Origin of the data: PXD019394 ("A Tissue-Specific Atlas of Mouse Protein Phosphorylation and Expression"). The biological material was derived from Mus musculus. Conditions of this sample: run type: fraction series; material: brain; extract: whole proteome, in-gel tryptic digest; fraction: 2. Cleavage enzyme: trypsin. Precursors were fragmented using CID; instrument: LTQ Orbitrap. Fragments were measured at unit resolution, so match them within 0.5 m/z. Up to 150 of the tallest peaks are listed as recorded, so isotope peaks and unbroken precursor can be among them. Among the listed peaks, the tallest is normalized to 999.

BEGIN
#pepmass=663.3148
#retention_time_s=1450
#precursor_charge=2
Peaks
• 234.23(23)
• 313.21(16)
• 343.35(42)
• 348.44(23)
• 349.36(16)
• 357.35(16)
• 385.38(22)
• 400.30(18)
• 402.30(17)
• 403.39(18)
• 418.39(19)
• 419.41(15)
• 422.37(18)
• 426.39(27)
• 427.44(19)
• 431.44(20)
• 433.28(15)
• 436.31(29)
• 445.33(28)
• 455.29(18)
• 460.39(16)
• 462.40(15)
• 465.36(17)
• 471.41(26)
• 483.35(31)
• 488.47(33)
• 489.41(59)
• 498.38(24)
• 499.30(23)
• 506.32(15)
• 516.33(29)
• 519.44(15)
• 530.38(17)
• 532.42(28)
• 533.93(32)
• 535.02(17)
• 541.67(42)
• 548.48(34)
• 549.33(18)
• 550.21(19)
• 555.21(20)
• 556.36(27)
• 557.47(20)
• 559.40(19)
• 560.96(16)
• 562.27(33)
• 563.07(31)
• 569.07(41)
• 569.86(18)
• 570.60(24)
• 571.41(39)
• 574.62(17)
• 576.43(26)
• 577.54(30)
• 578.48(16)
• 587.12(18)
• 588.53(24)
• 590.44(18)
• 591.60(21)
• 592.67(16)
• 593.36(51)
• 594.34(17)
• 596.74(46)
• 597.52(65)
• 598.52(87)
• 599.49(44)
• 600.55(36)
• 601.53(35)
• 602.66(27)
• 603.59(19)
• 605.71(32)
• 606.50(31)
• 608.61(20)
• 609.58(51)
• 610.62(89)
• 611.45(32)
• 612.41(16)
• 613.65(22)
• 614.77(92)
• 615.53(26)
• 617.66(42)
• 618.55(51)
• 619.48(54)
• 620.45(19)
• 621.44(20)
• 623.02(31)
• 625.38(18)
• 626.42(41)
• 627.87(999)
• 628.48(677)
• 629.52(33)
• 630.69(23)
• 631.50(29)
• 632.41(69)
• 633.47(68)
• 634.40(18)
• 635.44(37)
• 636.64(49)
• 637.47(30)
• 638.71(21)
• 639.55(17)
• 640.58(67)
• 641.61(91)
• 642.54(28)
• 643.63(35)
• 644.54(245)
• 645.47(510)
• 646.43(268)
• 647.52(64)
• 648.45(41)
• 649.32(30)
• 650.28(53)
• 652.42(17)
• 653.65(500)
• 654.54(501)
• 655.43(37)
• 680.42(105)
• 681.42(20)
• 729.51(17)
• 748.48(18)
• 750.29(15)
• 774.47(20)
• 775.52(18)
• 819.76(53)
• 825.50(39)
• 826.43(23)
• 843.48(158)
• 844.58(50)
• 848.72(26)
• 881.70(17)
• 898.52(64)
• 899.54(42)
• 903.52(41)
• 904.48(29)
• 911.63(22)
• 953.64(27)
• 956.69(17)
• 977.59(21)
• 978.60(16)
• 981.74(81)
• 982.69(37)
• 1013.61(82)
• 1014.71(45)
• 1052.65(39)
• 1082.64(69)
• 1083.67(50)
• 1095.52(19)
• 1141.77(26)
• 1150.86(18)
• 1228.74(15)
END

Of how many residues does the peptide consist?
A total of 14 residues.

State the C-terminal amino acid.
K = lysine.

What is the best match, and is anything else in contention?
PSQGLYSSSAGSGK (confidence 90%)

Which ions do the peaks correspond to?
593.36 = y(7), 680.42 = y(8), 843.48 = y(9), 1013.61 = y(11), 1141.77 = y(12), 614.77 = y(13)(2+), 483.35 = b(5), 825.50 = y(9)-H2O, 628.48 = b(6)-H2O, 654.54 = prec-H2O(2+), 594.34 = y(7)+i, 681.42 = y(8)+i, 844.58 = y(9)+i, 1014.71 = y(11)+i